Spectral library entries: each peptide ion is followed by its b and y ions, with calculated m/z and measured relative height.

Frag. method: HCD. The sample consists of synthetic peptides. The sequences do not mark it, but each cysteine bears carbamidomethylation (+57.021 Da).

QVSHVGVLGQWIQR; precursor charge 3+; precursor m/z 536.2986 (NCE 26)
> mass_to_charge:175.119 height:170 id:y1
> mass_to_charge:228.134 height:30 id:b2
> mass_to_charge:301.674 height:110 id:y4(2+)
> mass_to_charge:303.178 height:310 id:y2
> mass_to_charge:304.661 height:50 id:b6(2+)
> mass_to_charge:354.195 height:90 id:b7(2+)
> mass_to_charge:365.703 height:80 id:y5(2+)
> mass_to_charge:394.214 height:60 id:y6(2+)
> mass_to_charge:410.737 height:40 id:b8(2+)
> mass_to_charge:416.262 height:539 id:y3
> mass_to_charge:439.248 height:50 id:b9(2+)
> mass_to_charge:450.756 height:150 id:y7(2+)
> mass_to_charge:452.225 height:20 id:b4
> mass_to_charge:503.277 height:40 id:b10(2+)
> mass_to_charge:551.294 height:20 id:b5
> mass_to_charge:596.317 height:20 id:b11(2+)
> mass_to_charge:602.341 height:999 id:y4
> mass_to_charge:608.315 height:130 id:b6
> mass_to_charge:707.383 height:360 id:b7
> mass_to_charge:730.399 height:250 id:y5
> mass_to_charge:739.915 height:40 id:y13(2+)
> mass_to_charge:787.421 height:989 id:y6
> mass_to_charge:820.468 height:100 id:b8
> mass_to_charge:877.489 height:110 id:b9
> mass_to_charge:900.505 height:270 id:y7
> mass_to_charge:999.573 height:20 id:y8
> mass_to_charge:1005.548 height:120 id:b10
> mass_to_charge:1056.595 height:90 id:y9

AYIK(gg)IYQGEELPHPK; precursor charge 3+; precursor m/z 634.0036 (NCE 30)
> mass_to_charge:147.113 height:110 id:y1
> mass_to_charge:235.108 height:829 id:b2
> mass_to_charge:244.166 height:629 id:y2
> mass_to_charge:348.192 height:110 id:b3
> mass_to_charge:381.224 height:90 id:y3
> mass_to_charge:453.738 height:50 id:y8(2+)
> mass_to_charge:478.277 height:809 id:y4
> mass_to_charge:517.767 height:60 id:y9(2+)
> mass_to_charge:590.330 height:150 id:b4
> mass_to_charge:591.361 height:230 id:y5
> mass_to_charge:599.299 height:170 id:y10(2+)
> mass_to_charge:655.325 height:50 id:b10(2+)
> mass_to_charge:655.841 height:120 id:y11(2+)
> mass_to_charge:703.414 height:210 id:b5
> mass_to_charge:720.404 height:440 id:y6
> mass_to_charge:776.910 height:729 id:y12(2+)
> mass_to_charge:833.452 height:809 id:y13(2+)
> mass_to_charge:849.446 height:200 id:y7
> mass_to_charge:866.477 height:150 id:b6
> mass_to_charge:906.468 height:999 id:y8
> mass_to_charge:1034.526 height:240 id:y9
> mass_to_charge:1197.590 height:360 id:y10
> mass_to_charge:1309.642 height:80 id:b10
> mass_to_charge:1310.674 height:180 id:y11

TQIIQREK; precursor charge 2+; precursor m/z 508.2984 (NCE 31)
> mass_to_charge:147.113 height:90 id:y1
> mass_to_charge:230.114 height:989 id:b2
> mass_to_charge:276.155 height:20 id:y2
> mass_to_charge:337.203 height:10 id:y5(2+)
> mass_to_charge:343.198 height:220 id:b3
> mass_to_charge:393.745 height:120 id:y6(2+)
> mass_to_charge:432.257 height:80 id:y3
> mass_to_charge:456.282 height:20 id:b4
> mass_to_charge:457.775 height:100 id:y7(2+)
> mass_to_charge:560.315 height:280 id:y4
> mass_to_charge:673.399 height:699 id:y5
> mass_to_charge:786.483 height:999 id:y6
> mass_to_charge:869.484 height:70 id:b7
> mass_to_charge:914.542 height:20 id:y7